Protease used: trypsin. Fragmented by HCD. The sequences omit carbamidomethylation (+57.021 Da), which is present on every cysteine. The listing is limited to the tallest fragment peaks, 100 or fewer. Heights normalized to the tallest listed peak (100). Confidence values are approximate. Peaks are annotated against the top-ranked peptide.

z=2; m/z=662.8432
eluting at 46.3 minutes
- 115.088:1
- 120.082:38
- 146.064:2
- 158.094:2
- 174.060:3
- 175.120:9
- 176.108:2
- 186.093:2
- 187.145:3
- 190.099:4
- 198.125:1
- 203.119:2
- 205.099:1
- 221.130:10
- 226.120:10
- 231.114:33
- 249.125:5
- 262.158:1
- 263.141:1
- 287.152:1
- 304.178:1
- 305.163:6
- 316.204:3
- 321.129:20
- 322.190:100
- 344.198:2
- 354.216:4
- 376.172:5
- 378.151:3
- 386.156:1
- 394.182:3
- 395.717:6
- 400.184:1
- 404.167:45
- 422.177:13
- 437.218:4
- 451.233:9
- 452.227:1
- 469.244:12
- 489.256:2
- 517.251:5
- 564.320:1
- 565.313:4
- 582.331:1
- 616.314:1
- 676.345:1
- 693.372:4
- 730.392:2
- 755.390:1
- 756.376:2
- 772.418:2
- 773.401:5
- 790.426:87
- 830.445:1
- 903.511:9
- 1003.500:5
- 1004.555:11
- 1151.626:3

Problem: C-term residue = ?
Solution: It is arginine (R).

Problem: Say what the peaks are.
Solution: y1+ +R = 175.12 | y2+ +F = 322.19 | y3+ +D = 437.22 | y4+ +K = 565.31 | y5+ +Q = 693.37 | y6+ +P = 790.43 | y6++ = 395.72 | y7+ +L = 903.51 | y8+ +T = 1004.56 | y9+ +F = 1151.63 | b1+ +[+42.0106]-M = 174.06 | b2+ +F = 321.13 | b3+ +T = 422.18 | b8+ = 1003.50 | y1-NH3+ = 158.09 | y2-H2O+ = 304.18 | y2-NH3+ = 305.16 | y5-NH3+ = 676.35 | y6-H2O+ = 772.42 | y6-NH3+ = 773.40 | b3-H2O+ = 404.17 | b4-H2O+ = 517.25 | a1+ = 146.06 | a3+ = 394.18 | PQ-CO internal = 198.13 | FT-CO internal = 221.13 | PQ internal = 226.12 | FT-H2O internal = 231.11 | FT internal = 249.13 | PQK internal = 354.22 | PQKD internal = 469.24 | PQKDF internal = 616.31 | immonium F = 120.08

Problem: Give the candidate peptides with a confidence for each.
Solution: [+42.0106]-MFTLPQKDFR
Estimated probability: 99%

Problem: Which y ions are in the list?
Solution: y1, y2, y3, y4, y5, y6, y7, y8 and y9.

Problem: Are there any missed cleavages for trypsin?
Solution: The sequence shows 1: after K7.